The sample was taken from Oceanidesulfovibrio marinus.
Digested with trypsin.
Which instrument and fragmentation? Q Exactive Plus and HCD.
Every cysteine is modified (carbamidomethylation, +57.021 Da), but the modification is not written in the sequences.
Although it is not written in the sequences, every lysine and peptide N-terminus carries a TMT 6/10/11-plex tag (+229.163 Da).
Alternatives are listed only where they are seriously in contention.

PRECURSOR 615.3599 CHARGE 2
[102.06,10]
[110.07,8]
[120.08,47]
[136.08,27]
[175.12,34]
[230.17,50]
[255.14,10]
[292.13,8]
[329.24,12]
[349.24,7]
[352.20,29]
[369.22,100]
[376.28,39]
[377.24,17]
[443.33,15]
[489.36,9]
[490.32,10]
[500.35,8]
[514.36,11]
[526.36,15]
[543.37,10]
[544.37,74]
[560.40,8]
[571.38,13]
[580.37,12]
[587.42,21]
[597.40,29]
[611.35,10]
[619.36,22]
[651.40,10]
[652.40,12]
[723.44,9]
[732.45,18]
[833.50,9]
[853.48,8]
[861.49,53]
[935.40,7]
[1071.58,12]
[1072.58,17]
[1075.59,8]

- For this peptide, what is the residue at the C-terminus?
  Arginine, R.

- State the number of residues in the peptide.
  It has 8 residues.

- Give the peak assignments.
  [(175.12, "y1 +R"), (369.22, "y3 +PP"), (611.35, "y5 +LE"), (853.48, "y7 +LE"), (377.24, "b1 +F"), (490.32, "b2 +L"), (619.36, "b3 +E"), (732.45, "b4 +L"), (861.49, "b5 +E"), (255.14, "y2-NH3"), (352.20, "y3-NH3"), (349.24, "a1"), (833.50, "a5"), (102.06, "immonium E"), (120.08, "immonium F"), (230.17, "intact tag")]

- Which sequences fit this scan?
  FLELEPPR
P(correct): 99%